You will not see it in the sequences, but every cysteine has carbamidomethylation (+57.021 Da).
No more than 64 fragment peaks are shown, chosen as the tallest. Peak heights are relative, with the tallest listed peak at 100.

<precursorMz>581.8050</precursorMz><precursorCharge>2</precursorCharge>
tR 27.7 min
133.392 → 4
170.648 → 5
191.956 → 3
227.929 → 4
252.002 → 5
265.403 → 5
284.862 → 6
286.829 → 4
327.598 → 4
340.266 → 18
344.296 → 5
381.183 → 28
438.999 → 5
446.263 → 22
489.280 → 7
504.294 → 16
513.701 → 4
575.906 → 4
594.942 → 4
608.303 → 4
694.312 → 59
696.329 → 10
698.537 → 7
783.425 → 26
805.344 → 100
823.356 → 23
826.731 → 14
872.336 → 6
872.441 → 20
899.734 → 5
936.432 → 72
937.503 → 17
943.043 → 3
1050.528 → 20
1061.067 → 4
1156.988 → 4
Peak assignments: 823.356 is y7; 936.432 is y8 +L; 340.266 is b3 +LLL; 805.344 is y7-H2O
Sequence: LLLS(ph)NPQAAR
Confidence: uncertain, 60%
Runners-up: something else (uncertain, 40%)

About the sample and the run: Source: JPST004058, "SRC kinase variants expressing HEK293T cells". The sample material stems from Homo sapiens. Recorded for this sample: strain: HEK293T; material: cell lysate; extract: TiO2 phosphopeptide enrichment. Digested with trypsin.